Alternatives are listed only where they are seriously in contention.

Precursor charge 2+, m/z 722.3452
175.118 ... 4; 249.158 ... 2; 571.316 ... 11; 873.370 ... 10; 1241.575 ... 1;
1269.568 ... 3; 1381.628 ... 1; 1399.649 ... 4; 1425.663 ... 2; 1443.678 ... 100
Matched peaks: -
First choice: not identified
Observed mass: 1442.676 Da

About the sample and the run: Sampled organism(s): Arabidopsis thaliana. The sample: strain: Col-0; extract: anti-YFP co-immunoprecipitate. The digesting enzyme was trypsin. Instrument for these spectra: Q Exactive. Fragments with a clear isotope pattern were recalculated as singly charged ions.